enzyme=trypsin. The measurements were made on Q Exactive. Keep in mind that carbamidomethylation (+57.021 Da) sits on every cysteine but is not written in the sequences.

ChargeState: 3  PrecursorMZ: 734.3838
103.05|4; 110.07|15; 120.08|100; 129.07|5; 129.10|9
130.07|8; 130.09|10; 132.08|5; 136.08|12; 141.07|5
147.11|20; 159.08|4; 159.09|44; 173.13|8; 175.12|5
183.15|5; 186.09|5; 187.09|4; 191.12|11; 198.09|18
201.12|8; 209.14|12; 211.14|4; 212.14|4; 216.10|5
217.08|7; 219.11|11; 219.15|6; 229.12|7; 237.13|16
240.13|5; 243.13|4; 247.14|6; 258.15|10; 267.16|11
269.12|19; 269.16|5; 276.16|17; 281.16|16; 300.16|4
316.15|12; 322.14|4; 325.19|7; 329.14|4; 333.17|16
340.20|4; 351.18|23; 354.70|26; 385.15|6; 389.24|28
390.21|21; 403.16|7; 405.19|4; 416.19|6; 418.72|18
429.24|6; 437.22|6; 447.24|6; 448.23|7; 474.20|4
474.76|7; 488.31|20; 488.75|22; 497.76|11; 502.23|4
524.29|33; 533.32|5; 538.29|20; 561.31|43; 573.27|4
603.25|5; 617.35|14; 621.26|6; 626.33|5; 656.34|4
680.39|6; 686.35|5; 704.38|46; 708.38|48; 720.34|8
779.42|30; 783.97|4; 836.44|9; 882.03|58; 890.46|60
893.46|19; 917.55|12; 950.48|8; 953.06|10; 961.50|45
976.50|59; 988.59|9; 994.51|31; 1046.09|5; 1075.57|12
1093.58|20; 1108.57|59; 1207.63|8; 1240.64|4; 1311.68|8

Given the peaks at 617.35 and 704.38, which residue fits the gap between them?
The separation is 87.03, consistent with serine (S) at residue mass 87.03.

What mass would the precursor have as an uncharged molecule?
That works out to 2200.130 Da: (m/z − 1.00728) × 3.

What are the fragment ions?
y1 +K: 147.11
y2 +E: 276.16
y3 +L: 389.24
y4 +V: 488.31
y5 +E: 617.35
y6 +S: 704.38
y7 +W: 890.46
y8 +A: 961.50
y9 +F: 1108.57
y10 +V: 1207.63
b2 +HV: 237.13
b3 +N: 351.18
b4 +P: 448.23
b5 +L: 561.31
b5++: 281.16
b6 +F: 708.38
b6++: 354.70
b7 +A: 779.42
b7++: 390.21
b8 +G: 836.44
b8++: 418.72
b9 +G: 893.46
b9++: 447.24
b10 +T: 994.51
b10++: 497.76
b11 +V: 1093.58
b12 +F: 1240.64
b13 +A: 1311.68
y1-H2O: 129.10
y1-NH3: 130.09
y2-H2O: 258.15
y7-NH3++: 437.22
b3-H2O: 333.17
b10-H2O: 976.50
b10-H2O++: 488.75
b11-H2O: 1075.57
b11-H2O++: 538.29
a2: 209.14
a5: 533.32
a6: 680.39
internal AG: 129.07
internal GT-H2O: 141.07
internal GT: 159.08
internal TV-CO: 173.13
internal PL-CO: 183.15
internal AGG: 186.09
internal FA-CO: 191.12
internal GGT-H2O: 198.09
internal TV: 201.12
internal PL: 211.14
internal GGT: 216.10
internal SE: 217.08
internal FA: 219.11
internal VF-CO: 219.15
internal EV: 229.12
internal LE: 243.13
internal VF: 247.14
internal SEV: 316.15
internal NPL: 325.19
internal WSE-H2O: 385.15
internal WSE: 403.16
internal FAW: 405.19
internal AWSE: 474.20
internal WSEV: 502.23
H immonium: 110.07
F immonium: 120.08
W immonium: 159.09

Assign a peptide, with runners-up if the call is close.
HVNPLFAGGTVFAWSEVLEK 99%

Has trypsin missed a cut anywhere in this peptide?
No missed sites.

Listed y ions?
y1, y2, y3, y4, y5, y6, y7, y8, y9 and y10.

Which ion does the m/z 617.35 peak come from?
The ion observed at m/z 617.35 is y5. It represents the last 5 residues (EVLEK), charge 1+.

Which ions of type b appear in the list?
b2, b3, b4, b5, b6, b7, b8, b9, b10, b11, b12 and b13.